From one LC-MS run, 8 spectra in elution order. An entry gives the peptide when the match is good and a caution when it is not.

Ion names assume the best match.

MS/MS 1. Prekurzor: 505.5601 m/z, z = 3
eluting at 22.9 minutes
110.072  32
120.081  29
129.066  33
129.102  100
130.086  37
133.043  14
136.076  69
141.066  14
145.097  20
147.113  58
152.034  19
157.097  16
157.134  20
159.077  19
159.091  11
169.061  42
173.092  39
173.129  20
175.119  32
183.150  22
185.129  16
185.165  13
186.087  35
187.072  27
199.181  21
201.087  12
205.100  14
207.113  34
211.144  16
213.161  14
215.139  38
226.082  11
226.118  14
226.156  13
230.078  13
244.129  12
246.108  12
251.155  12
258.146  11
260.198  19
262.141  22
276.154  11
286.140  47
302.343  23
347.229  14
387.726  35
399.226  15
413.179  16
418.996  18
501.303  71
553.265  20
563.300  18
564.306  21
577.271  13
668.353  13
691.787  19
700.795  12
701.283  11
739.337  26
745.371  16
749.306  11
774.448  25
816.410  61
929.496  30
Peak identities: 129.102 -> y1-H2O | 130.086 -> y1-NH3 | 133.043 -> imm(C(cam)) | 136.076 -> imm(Y) | 147.113 -> y1 | 159.091 -> imm(W) | 215.139 -> a2 | 244.129 -> y2-H2O | 262.141 -> y2 | 553.265 -> y4 | 691.787 -> y10-H2O++ | 700.795 -> y10++ | 739.337 -> y5
Top candidate: LEEC(+57.02)DKWYQDK at M+1 - 99%
Modified residues: carbamidomethylation on C4; Taxon: Giardia duodenalis

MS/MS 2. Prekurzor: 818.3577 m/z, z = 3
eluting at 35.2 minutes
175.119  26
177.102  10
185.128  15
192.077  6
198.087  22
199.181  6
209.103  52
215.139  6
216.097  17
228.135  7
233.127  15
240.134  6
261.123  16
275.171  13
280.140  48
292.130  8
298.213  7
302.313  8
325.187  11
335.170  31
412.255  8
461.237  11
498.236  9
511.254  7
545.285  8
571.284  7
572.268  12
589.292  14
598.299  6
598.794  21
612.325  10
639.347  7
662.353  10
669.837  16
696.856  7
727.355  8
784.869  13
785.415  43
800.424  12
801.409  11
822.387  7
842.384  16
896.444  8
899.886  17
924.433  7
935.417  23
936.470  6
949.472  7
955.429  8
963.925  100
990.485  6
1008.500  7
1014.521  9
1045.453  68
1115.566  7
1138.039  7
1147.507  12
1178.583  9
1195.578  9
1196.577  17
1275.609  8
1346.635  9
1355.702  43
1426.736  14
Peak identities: 175.119 -> y1 | 198.087 -> b3-H2O | 216.097 -> b3 | 292.130 -> internal-SGF | 612.325 -> y11++ | 669.837 -> y12++ | 727.355 -> y13++ | 784.869 -> y14++ | 842.384 -> y15++ | 899.886 -> y16++ | 935.417 -> y17++ | 963.925 -> y18++ | 1045.453 -> y19++ | 1147.507 -> y21++
Top candidate: ASGFYGADDDDDRLSSVSQSGFR at M+1 - 99%
Modified residues: none

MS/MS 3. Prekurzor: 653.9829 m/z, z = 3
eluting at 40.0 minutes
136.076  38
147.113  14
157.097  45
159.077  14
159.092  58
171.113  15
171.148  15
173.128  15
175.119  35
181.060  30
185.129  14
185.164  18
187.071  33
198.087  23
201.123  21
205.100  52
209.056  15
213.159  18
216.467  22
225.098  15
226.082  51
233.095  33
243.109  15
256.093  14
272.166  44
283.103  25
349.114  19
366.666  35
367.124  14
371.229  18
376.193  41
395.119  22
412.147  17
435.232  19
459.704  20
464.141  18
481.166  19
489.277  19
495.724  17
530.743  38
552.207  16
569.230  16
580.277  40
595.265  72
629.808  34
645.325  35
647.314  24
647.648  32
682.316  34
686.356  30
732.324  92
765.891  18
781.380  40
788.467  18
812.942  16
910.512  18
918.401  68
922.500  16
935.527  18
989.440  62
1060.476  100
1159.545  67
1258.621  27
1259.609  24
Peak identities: 136.076 -> imm(Y) | 159.077 -> internal-SA | 159.092 -> imm(W) | 171.113 -> internal-VA | 175.119 -> y1 | 185.129 -> internal-AL | 185.164 -> internal-LV-CO | 187.071 -> internal-GE | 213.159 -> internal-LV | 225.098 -> b2-H2O | 226.082 -> b2-NH3 | 243.109 -> b2 | 283.103 -> b3-NH3 | 366.666 -> y5++ | 371.229 -> internal-SALV | 412.147 -> b4-NH3 | 435.232 -> y3 | 459.704 -> y6++ | 530.743 -> y8++ | 569.230 -> b6-H2O | 580.277 -> y9++ | 595.265 -> y4 | 629.808 -> y10++ | 647.314 -> precursor-H2O+++ | 647.648 -> precursor-H2O+++ 13C | 682.316 -> b7-H2O | 686.356 -> y11++ | 732.324 -> y5 | 781.380 -> b8-H2O | 918.401 -> y6 | 989.440 -> y7 | 1060.476 -> y8 | 1159.545 -> y9 | 1258.621 -> y10
Top candidate: QNGESALVVAAWHC(+57.02)YPR at M+2 - 99%
Modified residues: carbamidomethylation on C14; Taxon: Giardia duodenalis

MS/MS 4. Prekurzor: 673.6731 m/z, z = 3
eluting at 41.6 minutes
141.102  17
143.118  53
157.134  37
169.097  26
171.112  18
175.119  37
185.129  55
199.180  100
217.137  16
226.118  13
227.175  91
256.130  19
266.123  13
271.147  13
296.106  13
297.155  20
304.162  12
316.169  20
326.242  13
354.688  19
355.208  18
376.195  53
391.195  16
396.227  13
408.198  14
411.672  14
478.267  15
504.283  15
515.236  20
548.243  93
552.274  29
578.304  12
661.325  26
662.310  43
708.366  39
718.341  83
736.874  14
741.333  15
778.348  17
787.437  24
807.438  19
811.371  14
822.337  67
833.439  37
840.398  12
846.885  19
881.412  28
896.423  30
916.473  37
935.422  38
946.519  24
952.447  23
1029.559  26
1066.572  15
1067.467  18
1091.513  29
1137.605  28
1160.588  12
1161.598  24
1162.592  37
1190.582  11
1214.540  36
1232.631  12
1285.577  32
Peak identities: 143.118 -> internal-VA-CO | 171.112 -> internal-VA | 175.119 -> y1 | 199.180 -> a2 | 227.175 -> b2 | 266.123 -> internal-AGH | 326.242 -> b3 | 376.195 -> y3 | 391.195 -> internal-YGLG | 548.243 -> y5 | 661.325 -> y6 | 718.341 -> y7 | 811.371 -> y16++ | 846.885 -> y17++ | 881.412 -> y8 | 896.423 -> y18++ | 935.422 -> y9-NH3 | 952.447 -> y9 | 1066.572 -> b11 | 1067.467 -> y10 | 1137.605 -> b12 | 1214.540 -> y11 | 1285.577 -> y12
Top candidate: LLVAAAGHAFDAYGLGDSNR at M+1 - 99%
Modified residues: none

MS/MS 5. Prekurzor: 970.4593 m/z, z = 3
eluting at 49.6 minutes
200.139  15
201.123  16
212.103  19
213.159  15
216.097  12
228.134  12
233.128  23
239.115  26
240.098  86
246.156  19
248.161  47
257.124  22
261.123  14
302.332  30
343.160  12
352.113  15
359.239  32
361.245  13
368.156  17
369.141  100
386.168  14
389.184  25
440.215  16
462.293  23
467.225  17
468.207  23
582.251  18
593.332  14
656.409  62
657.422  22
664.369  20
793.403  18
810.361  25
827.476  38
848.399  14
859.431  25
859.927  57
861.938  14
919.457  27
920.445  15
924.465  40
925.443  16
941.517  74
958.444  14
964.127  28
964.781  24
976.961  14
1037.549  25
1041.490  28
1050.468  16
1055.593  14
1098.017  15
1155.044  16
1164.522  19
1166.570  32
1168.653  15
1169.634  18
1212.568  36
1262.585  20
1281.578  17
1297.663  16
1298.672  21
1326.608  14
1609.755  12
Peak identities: 200.139 -> internal-NL-CO | 201.123 -> internal-LS | 228.134 -> internal-NL | 239.115 -> b2-H2O | 240.098 -> b2-NH3 | 248.161 -> y2 | 257.124 -> b2 | 343.160 -> internal-DNL | 361.245 -> y3 | 368.156 -> b3-H2O | 369.141 -> b3-NH3 | 386.168 -> b3 | 462.293 -> y4 | 467.225 -> b4-H2O | 468.207 -> b4-NH3 | 582.251 -> b5-H2O | 593.332 -> y5 | 664.369 -> y6 | 793.403 -> y7 | 810.361 -> b7-NH3 | 861.938 -> y15++ | 919.457 -> y16++ | 924.465 -> y8 | 964.127 -> precursor-H2O+++ | 976.961 -> y17++ | 1037.549 -> y9 | 1041.490 -> y18++ | 1098.017 -> y19++ | 1155.044 -> y20++ | 1166.570 -> y10 | 1212.568 -> y21++ | 1281.578 -> b11-H2O | 1326.608 -> y23++
Top candidate: QQEVDNLEDDLSNNKEIMEAMTITK at M+1 - 99%
Modified residues: none

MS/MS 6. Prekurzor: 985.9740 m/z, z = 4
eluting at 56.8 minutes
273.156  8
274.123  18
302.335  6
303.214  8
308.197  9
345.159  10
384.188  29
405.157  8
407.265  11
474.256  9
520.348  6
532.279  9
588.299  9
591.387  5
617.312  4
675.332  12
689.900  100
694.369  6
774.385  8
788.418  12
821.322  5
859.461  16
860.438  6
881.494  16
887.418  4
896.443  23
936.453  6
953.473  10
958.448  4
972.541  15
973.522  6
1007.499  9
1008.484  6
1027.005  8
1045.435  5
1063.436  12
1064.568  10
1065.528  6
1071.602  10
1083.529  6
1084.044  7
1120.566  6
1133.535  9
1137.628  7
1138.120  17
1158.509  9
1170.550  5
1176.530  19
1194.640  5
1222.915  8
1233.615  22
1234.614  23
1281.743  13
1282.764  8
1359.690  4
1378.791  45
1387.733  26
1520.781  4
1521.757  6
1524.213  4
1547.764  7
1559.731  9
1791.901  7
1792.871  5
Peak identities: 274.123 -> b2 | 303.214 -> y2 | 345.159 -> b3 | 405.157 -> internal-PFC(+57.02) | 694.369 -> y13++ | 774.385 -> y14++ | 887.418 -> b17++ | 896.443 -> y16++ | 936.453 -> y8 | 953.473 -> y17++ | 1007.499 -> y9 | 1008.484 -> b19-H2O++ | 1027.005 -> y18++ | 1083.529 -> y19++ | 1120.566 -> y10 | 1387.733 -> y13 | 1547.764 -> y14 | 1791.901 -> y16
Top candidate: C(+57.02)IATFSNVHSGGPVSC(+57.02)VLFNPFC(+57.02)PGLLASTC(+57.02)IGDRK at M+2 - 60%; else C(+57.02)IATFSN(+0.98)VHSGGPVSC(+57.02)VLFNPFC(+57.02)PGLLASTC(+57.02)IGDRK at M+1 - 30%

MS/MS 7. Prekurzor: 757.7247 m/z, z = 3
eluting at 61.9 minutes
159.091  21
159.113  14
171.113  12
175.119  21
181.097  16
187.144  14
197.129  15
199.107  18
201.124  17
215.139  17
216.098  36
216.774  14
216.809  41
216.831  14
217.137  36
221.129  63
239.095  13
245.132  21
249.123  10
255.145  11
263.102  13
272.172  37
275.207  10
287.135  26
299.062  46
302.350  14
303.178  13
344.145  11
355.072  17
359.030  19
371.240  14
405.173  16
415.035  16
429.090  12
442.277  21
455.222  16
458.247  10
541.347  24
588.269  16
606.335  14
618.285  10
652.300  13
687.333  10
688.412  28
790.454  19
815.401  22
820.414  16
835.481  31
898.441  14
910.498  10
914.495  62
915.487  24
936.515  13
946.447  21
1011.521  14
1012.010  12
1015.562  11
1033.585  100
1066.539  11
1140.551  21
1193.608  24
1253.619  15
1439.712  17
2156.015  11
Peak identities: 175.119 -> y1 | 217.137 -> a2 | 245.132 -> b2 | 255.145 -> y2-NH3 | 272.172 -> y2 | 344.145 -> internal-VED | 371.240 -> y3 | 442.277 -> y4 | 541.347 -> y5 | 588.269 -> b5 | 687.333 -> b6 | 688.412 -> y6 | 815.401 -> b7 | 835.481 -> y7 | 898.441 -> y15++ | 936.515 -> y8 | 1011.521 -> b9-CH4SO | 1015.562 -> y9-H2O | 1033.585 -> y9 | 1193.608 -> y10
Top candidate: MLVEDVQM(+15.99)LC(+57.02)PTFFVAVPR at M+3 - 90%
Modified residues: oxidation on M8 and carbamidomethylation on C10

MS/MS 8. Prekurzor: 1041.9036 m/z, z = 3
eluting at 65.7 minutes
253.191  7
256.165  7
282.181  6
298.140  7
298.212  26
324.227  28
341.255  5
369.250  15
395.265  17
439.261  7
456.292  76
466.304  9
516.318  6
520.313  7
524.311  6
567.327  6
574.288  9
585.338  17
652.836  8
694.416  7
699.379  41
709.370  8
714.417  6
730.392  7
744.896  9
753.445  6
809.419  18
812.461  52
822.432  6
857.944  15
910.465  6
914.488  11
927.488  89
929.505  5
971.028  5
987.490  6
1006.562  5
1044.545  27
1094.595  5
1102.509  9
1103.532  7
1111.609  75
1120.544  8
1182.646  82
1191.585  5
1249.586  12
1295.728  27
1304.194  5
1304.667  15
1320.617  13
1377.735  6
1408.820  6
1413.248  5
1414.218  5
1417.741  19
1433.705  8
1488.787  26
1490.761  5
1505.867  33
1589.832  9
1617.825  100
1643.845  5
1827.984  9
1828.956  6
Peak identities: 256.165 -> internal-LAA | 282.181 -> internal-PAL | 298.140 -> internal-AEP | 298.212 -> b3 | 324.227 -> internal-PLL | 341.255 -> a4 | 369.250 -> b4 | 395.265 -> internal-PLLA | 439.261 -> y4-NH3 | 456.292 -> y4 | 466.304 -> internal-PLLAA | 516.318 -> b5 | 567.327 -> y5-H2O | 574.288 -> internal-PYLAE | 585.338 -> y5 | 652.836 -> b11++ | 699.379 -> y6 | 709.370 -> b12++ | 744.896 -> b13++ | 753.445 -> y14++ | 809.419 -> b14++ | 812.461 -> y7 | 857.944 -> b15++ | 910.465 -> y8-NH3 | 914.488 -> b16++ | 927.488 -> y8 | 971.028 -> b17++ | 1044.545 -> b9 | 1094.595 -> y10-NH3 | 1111.609 -> y10 | 1182.646 -> y11 | 1295.728 -> y12 | 1304.194 -> y23++ | 1304.667 -> b11 | 1377.735 -> y24++ | 1408.820 -> y13 | 1413.248 -> y25++ | 1417.741 -> b12 | 1488.787 -> b13 | 1505.867 -> y14 | 1589.832 -> a14 | 1617.825 -> b14 | 1827.984 -> b16
Top candidate: ALLAFDQERPYLAEPLLAALDLNEPALR at M+1 - 99%
Modified residues: none

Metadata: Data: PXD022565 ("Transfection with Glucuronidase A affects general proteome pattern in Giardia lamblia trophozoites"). organism=Giardia duodenalis assemblage B. The digesting enzyme was trypsin. Fragmentation: HCD; instrument: Q Exactive HF.